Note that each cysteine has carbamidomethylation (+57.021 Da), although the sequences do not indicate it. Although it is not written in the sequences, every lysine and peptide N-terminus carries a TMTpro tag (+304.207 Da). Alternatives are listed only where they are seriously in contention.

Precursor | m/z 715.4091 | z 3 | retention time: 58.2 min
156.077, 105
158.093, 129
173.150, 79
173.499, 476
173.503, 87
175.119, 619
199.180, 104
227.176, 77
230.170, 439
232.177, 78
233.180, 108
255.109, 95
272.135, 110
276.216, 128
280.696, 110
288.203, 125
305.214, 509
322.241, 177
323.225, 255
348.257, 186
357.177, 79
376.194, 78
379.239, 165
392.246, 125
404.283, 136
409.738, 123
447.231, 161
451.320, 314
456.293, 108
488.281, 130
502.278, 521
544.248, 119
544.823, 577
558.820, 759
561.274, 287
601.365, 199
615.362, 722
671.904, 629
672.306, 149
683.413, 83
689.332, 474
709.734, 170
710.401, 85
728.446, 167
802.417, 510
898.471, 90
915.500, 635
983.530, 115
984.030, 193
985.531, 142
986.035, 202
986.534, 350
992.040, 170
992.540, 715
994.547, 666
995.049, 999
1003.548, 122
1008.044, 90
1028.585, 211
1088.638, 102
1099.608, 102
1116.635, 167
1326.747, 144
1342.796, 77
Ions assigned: y1-NH3+ 158.093; y1+ 175.119; internal LI-CO 199.180; internal LI 227.176; y2-NH3+ 272.135; b2++ 280.696; cleaved tag 305.214; y3+ 376.194; b1+ 404.283; b4++ 409.738; y4+ 447.231; b6++ 502.278; y5-NH3+ 544.248; b7++ 558.820; y5+ 561.274; b8++ 615.362; b9++ 671.904; y6-NH3+ 672.306; y6+ 689.332; parent-NH3+++ 709.734; b10++ 728.446; y7+ 802.417; y8-NH3+ 898.471; y8+ 915.500; b6-H2O+ 985.531; b6+ 1003.548; y9+ 1028.585; a7+ 1088.638; b7-NH3+ 1099.608; b7+ 1116.635; y12+ 1326.747; b9+ 1342.796
Top hit: VREEGQLILLQNASNR
Confidence: confident
Lower-ranked matches: none
Molecular formula: C85[13C]7H159N27[15N]2O29; Mass error: +1.0 ppm; Share of listed intensity explained: 52%; Taxon: Rattus norvegicus

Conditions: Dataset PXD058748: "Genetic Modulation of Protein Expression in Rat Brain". Sample origin: Rattus norvegicus. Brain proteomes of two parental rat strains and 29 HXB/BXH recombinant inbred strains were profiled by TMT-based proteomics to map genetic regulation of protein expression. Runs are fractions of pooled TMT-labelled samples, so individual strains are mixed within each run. The sample: material: whole brain. The proteins had been digested by trypsin. The peptide ions were fragmented by HCD; the mass spectrometer was Orbitrap Fusion.